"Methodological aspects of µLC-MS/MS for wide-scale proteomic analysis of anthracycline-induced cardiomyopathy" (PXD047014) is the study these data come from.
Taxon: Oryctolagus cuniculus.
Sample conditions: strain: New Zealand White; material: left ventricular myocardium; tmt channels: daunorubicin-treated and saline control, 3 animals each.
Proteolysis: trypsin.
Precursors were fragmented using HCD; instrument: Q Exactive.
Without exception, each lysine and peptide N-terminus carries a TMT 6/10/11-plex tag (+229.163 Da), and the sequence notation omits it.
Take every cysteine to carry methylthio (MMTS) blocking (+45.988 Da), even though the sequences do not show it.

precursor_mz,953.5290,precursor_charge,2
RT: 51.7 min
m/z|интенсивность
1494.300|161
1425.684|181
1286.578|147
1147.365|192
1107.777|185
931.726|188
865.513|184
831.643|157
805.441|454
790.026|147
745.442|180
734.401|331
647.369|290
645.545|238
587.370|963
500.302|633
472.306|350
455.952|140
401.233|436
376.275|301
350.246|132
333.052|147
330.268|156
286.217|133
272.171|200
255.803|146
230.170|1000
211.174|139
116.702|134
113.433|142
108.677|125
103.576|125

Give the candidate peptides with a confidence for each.
1) GNVFSAPTASGTPNK: near certain, 99%

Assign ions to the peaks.
230.170 [tag ion] | 587.370 [y3] | 500.302 [b3] | 805.441 [b6] | 401.233 [b2] | 472.306 [a3] | 734.401 [b5] | 376.275 [y1] | 647.369 [b4] | 745.442 [y5]

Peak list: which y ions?
y1, y3 and y5.